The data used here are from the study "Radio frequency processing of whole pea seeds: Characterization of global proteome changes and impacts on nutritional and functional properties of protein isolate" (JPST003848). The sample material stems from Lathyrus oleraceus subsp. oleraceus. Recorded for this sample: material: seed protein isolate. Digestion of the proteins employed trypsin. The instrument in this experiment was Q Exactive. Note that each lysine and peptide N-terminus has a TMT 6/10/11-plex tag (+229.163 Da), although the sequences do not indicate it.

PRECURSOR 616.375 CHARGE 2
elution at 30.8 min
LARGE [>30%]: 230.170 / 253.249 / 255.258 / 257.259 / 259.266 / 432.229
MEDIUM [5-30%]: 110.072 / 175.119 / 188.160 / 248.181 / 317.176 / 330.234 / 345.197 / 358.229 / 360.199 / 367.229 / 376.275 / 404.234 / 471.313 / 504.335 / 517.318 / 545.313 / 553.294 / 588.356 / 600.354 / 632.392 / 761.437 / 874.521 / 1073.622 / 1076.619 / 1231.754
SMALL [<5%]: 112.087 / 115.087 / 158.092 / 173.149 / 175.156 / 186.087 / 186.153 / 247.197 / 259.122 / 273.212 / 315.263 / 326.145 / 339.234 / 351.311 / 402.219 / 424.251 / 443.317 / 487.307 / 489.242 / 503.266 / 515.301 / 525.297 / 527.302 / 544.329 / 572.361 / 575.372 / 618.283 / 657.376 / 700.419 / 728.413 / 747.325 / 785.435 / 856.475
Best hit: QLEGAGAK (prob. 90%)
Calculated mass: 1230.7338 Da | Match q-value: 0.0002 | Source protein: 60S ribosomal protein L12 (KIW84_011434, A0A9D5BEX2) | Residues: 206-213 | Residues whose order the peaks leave open: none
Fragment matches: intact tag at 230.170 | a1 at 330.234 | b1 at 358.229 | y1 at 376.275 | a2 at 443.317 | b2 at 471.313 | y3-NH3 at 487.307 | y3 at 504.335 | a3 at 572.361 | y4 at 575.372 | b3 at 600.354 | y5 at 632.392 | b4 at 657.376 | a5 at 700.419 | b5 at 728.413 | y6 at 761.437 | b6 at 785.435 | b7 at 856.475 | y7 at 874.521